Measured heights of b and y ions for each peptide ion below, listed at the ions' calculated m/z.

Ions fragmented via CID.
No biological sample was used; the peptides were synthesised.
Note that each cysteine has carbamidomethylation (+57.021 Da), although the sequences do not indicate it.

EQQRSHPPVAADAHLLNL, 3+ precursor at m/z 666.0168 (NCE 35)
246.145		51 y2
258.108		6 b2
305.190		5 y5++
315.154		10 b5++
359.229		33 y3
383.683		36 b6++
386.167		6 b3
398.222		4 y7++
432.210		56 b7++
469.259		6 y9++
472.313		40 y4
480.736		22 b8++
530.270		84 b9++
542.268		32 b4
565.789		47 b10++
567.319		44 y11++
601.307		78 b11++
609.372		98 y5
615.846		999 y12++
629.300		62 b5
658.821		243 b12++
680.409		101 y6
684.375		7 y13++
694.339		166 b13++
727.891		9 y14++
762.869		309 b14++
766.359		684 b6
795.436		44 y7
805.942		56 y15++
819.411		308 b15++
863.412		19 b7
866.473		52 y8
869.971		24 y16++
875.953		308 b16++
932.974		79 b17++
934.000		67 y17++
937.510		37 y9
960.465		7 b8
1036.579		17 y10
1059.533		5 b9
1130.570		5 b10
1133.631		41 y11
1201.607		3 b11
1230.684		18 y12
1316.634		4 b12
1387.671		1 b13

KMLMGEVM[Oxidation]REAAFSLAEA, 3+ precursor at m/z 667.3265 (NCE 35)
187.117		6 b3++
219.098		27 y2
260.143		4 b2
281.148		38 b5++
290.135		33 y3
373.227		29 b3
395.204		21 b7++
403.219		15 y4
468.721		26 b8++
490.251		64 y5
504.267		29 b4
561.289		83 b5
606.290		33 y11++
611.293		99 b10++
646.812		90 b11++
655.824		135 y12++
682.330		84 b12++
690.331		23 b6
708.356		41 y7
720.345		44 y13++
755.864		204 b13++
779.393		27 y8
789.400		28 b7
799.380		166 b14++
814.376		42 y15++
855.922		482 b15++
870.918		65 y16++
891.441		999 b16++
908.436		67 y9
936.435		62 b8
936.439		62 y17++
955.962		162 b17++
1064.537		18 y10
1092.536		21 b9
1221.579		8 b10
1292.616		1 b11
1496.705		2 y14

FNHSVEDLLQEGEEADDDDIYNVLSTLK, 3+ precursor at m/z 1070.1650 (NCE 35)
357.664		5 b6++
361.245		55 y3
399.178		13 b3
415.177		17 b7++
448.277		306 y4
469.271		16 y8++
486.210		19 b4
528.261		15 b9++
561.361		288 y5
583.327		23 y10++
585.278		42 b5
592.291		15 b10++
656.812		55 b11++
660.429		104 y6
685.323		28 b12++
698.354		17 y12++
714.321		116 b6
749.844		94 b13++
774.472		482 y7
791.386		42 y14++
814.365		134 b14++
829.348		152 b7
849.884		149 b15++
855.907		66 y15++
907.397		168 b16++
920.428		88 y16++
937.535		999 y8
942.432		382 b8
948.939		211 y17++
964.911		158 b17++
1013.460		404 y18++
1022.424		159 b18++
1050.619		254 y9
1055.516		488 b9
1077.490		13 y19++
1079.938		50 b19++
1134.032		121 y20++
1136.480		359 b20++
1165.646		259 y10
1183.574		411 b10
1190.574		59 y21++
1218.011		178 b21++
1248.087		64 y22++
1275.033		66 b22++
1280.673		236 y11
1312.609		409 y23++
1312.617		409 b11
1324.567		470 b23++
1362.143		30 y24++
1369.638		81 b12
1381.109		618 b24++
1395.700		276 y12
1405.659		22 y25++
1424.625		114 b25++
1474.188		23 y26++
1498.681		133 b13
1510.727		424 y13
1531.210		13 y27++
1531.691		99 b27++
1581.764		269 y14
1627.724		60 b14
1698.761		19 b15
1710.807		92 y15
1813.787		11 b16
1839.849		11 y16
1896.871		63 y17
1928.814		6 b17

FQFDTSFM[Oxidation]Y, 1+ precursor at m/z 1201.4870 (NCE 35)
423.203		80 b3
476.185		152 y3
538.230		121 b4
563.217		129 y4
639.277		403 b5
664.265		355 y5
726.309		320 b6
779.292		163 y6
873.378		801 b7
926.360		836 y7
1020.413		999 b8
1054.419		34 y8

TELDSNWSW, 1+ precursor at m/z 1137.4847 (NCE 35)
344.182		11 b3
459.209		53 b4
478.208		36 y3
546.241		52 b5
592.251		59 y4
660.284		134 b6
679.283		89 y5
794.310		91 y6
846.363		999 b7
907.394		363 y7
933.395		598 b8
1036.437		12 y8

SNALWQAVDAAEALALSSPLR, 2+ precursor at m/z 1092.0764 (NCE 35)
385.256		131 y3
386.203		77 b4
472.288		516 y4
559.320		593 y5
564.325		74 y11++
572.283		176 b5
599.843		38 y12++
657.357		32 y13++
672.404		725 y6
700.341		104 b6
742.409		78 y15++
743.441		999 y7
771.378		165 b7
806.439		212 y16++
856.525		411 y8
870.447		331 b8
899.478		181 y17++
927.562		530 y9
956.020		37 y18++
985.474		199 b9
991.539		144 y19++
1048.560		949 y20++
1056.511		922 b10
1056.605		922 y10
1127.548		672 b11
1127.642		672 y11
1198.679		306 y12
1256.591		261 b12
1313.706		844 y13
1327.628		274 b13
1412.774		592 y14
1440.712		489 b14
1483.812		588 y15
1511.749		386 b15
1611.870		347 y16
1624.833		424 b16
1711.865		483 b17
1797.949		146 y17
1798.897		113 b18
1895.950		16 b19
1911.033		20 y18
1982.071		7 y19

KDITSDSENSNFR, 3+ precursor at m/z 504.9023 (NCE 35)
175.119		38 y1
218.619		5 y3++
244.129		40 b2
262.135		40 y4++
273.150		4 b5++
319.156		343 y5++
322.187		223 y2
330.664		41 b6++
357.213		205 b3
374.180		294 b7++
383.678		90 y6++
427.194		133 y7++
436.230		407 y3
438.701		558 b8++
458.261		185 b4
484.707		56 y8++
495.722		262 b9++
523.262		555 y4
528.223		116 y9++
539.238		300 b10++
545.293		106 b5
578.747		90 y10++
596.260		131 b11++
635.289		20 y11++
637.305		999 y5
660.320		445 b6
669.794		49 b12++
692.802		18 y12++
747.352		280 b7
766.348		77 y6
853.380		19 y7
876.395		416 b8
968.407		1 y8
990.437		48 b9
1055.439		1 y9
1077.469		2 b10

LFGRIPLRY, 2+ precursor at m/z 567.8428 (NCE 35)
182.081		61 y1
237.645		2 b4++
261.160		89 b2
294.187		6 b5++
318.181		27 b3
331.205		4 y5++
338.182		50 y2
342.713		12 b6++
399.255		19 b7++
409.256		30 y6++
437.767		98 y7++
451.266		33 y3
474.282		352 b4
477.306		999 b8++
511.301		92 y8++
548.319		566 y4
587.366		168 b5
661.403		371 y5
684.419		31 b6
797.503		267 b7
817.504		2 y6
874.526		21 y7
953.604		40 b8
1021.594		3 y8